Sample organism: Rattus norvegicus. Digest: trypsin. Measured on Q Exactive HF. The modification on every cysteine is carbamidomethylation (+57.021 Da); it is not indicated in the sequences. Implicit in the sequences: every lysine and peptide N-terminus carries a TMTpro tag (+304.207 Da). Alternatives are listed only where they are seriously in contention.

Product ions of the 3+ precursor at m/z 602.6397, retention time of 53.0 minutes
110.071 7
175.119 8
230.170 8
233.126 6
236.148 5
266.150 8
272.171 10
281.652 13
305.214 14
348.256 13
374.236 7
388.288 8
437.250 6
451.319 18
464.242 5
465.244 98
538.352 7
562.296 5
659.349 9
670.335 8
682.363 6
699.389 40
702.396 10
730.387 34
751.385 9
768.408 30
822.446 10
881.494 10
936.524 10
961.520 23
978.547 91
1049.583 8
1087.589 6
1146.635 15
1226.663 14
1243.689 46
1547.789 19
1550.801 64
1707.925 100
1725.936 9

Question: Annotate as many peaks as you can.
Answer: 175.119 y1 +R, 272.171 y2 +P, 699.389 y6, 465.244 b1 +C, 562.296 b2 +P, 659.349 b3 +P, 730.387 b4 +A, 682.363 y6-NH3, 768.408 y7-H3PO4, 881.494 y8-H3PO4, 978.547 y9-H3PO4, 1049.583 y10-H3PO4, 1146.635 y11-H3PO4, 1243.689 y12-H3PO4, 437.250 a1, 702.396 a4, 266.150 int. PPA, 305.214 cleaved tag

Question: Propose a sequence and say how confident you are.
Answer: CPPAPLS(+79.97)PSSRPR, 0.99

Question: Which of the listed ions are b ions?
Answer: b1, b2, b3 and b4.